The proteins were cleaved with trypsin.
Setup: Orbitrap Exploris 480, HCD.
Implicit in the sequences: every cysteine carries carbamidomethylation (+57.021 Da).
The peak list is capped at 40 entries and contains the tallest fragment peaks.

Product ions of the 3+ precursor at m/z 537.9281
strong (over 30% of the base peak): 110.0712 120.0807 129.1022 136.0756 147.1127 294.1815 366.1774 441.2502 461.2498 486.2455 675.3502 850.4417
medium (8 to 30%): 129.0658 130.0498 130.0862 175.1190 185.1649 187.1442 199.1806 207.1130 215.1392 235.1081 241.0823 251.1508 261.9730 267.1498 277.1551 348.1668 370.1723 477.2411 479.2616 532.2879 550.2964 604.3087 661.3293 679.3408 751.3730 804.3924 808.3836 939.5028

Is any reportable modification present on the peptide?
No, none to report.

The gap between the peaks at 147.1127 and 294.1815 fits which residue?
The interval measures 147.0688 and matches phenylalanine (F), residue mass 147.0684.

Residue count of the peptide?
A total of 13 residues.

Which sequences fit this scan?
EVHLAEEEAYFFK
Match probability: 99%
Close rivals: none

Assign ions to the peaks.
- imm H, 110.0712
- imm F, 120.0807
- y_1-H2O, 129.1022
- y_1-NH3, 130.0862
- imm Y, 136.0756
- y_1, 147.1127
- int. AY-CO, 207.1130
- int. AY, 235.1081
- int. HL, 251.1508
- y_2-NH3, 277.1551
- y_2, 294.1815
- b_3-H2O, 348.1668
- b_3, 366.1774
- y_3, 441.2502
- b_4-H2O, 461.2498
- b_4, 479.2616
- b_5-H2O, 532.2879
- b_5, 550.2964
- y_4, 604.3087
- b_6-H2O, 661.3293
- y_5, 675.3502
- b_6, 679.3408
- y_6, 804.3924
- b_7, 808.3836

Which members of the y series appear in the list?
y1, y2, y3, y4, y5 and y6.

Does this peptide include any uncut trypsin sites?
No missed sites.

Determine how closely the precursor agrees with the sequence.
The mass error is +0.5 ppm, as the calculated m/z is 537.9278.